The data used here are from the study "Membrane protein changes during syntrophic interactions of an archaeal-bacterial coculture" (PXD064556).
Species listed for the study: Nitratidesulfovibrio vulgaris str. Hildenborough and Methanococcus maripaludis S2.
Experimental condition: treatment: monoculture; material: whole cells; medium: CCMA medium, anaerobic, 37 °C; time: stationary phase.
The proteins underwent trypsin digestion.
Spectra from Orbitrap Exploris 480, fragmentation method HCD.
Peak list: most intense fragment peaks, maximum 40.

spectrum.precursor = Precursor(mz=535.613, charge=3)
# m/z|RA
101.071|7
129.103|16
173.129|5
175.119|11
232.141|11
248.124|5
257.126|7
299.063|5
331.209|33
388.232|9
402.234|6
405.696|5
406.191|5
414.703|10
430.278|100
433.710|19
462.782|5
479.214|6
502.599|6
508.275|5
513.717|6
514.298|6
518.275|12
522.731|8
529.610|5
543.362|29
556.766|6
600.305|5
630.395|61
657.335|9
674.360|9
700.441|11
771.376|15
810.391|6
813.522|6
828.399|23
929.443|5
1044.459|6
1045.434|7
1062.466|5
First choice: LDRNTGNGM(ox)SIVVGR
Match confidence: 99%
Modifications: oxidation on M9
Elemental formula: C64H113N23O23S
Calculated mass: 1603.8100 Da
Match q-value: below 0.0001
From protein: Aspartate-semialdehyde dehydrogenase (asd, Q6LXG0)
Peak assignments: 430.278: y4+ | 630.395: y6+ | 331.209: y3+ | 543.362: y5+ | 828.399: b8+ | 771.376: b7+ | 232.141: y2+ | 175.119: y1+ | 414.703: b8++ | 657.335: b6+ | 522.731: b10-H2O++ | 1045.434: b10-NH3+ | 1044.459: b10-H2O+ | 479.214: b9-H2O++ | 810.391: b8-H2O+ | 406.191: b8-NH3++ | 529.610: parent-H2O+++ | 405.696: b8-H2O++ | 1062.466: b10+